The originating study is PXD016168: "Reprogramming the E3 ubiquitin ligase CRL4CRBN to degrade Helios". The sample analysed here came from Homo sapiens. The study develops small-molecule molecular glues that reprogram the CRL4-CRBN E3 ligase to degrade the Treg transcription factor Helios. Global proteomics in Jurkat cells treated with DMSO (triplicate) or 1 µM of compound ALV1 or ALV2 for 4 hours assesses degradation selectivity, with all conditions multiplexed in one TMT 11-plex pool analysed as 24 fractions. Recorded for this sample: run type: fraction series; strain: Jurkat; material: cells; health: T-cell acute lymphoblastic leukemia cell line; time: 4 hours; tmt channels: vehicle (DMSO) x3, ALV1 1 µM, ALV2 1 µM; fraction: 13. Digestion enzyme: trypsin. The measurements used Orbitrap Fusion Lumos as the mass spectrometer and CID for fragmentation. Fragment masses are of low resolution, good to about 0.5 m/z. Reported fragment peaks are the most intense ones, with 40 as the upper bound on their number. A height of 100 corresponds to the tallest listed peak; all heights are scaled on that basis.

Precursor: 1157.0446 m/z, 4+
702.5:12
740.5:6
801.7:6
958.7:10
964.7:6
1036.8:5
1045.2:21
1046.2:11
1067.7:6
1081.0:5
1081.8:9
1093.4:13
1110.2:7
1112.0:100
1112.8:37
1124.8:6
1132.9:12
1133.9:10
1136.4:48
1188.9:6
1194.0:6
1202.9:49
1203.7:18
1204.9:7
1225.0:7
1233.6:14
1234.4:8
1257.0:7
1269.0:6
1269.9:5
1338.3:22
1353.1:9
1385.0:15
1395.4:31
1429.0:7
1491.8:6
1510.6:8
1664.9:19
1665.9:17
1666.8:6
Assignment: [+229.1629]-YQQLQNEEESGEPEQAAGDAPPPYSSISAESAAYFDYK[+229.1629] - strong
Chemical formula: C198[13C]8H300N46[15N]2O73
Calculated monoisotopic mass: 4624.1447 Da
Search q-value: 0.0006
Protein: NEDD4 family-interacting protein 1 (NDFIP1, Q9BT67)
Species: Homo sapiens
Measured neutral mass: 4624.149 Da
Order taken from the database: Y1-E12, P13-A16, G18-A20, P21-A33, F35-K38
Fragment matches:
* 801.7 = y4
* 964.7 = y5
* 1112.0 = y18^2+
* 1233.6 = y21^2+
* 1269.0 = y22^2+
* 1664.9 = b12
* 1081.0 = b17^2+
* 1202.9 = b20^2+
* 1665.9 = b12 isotope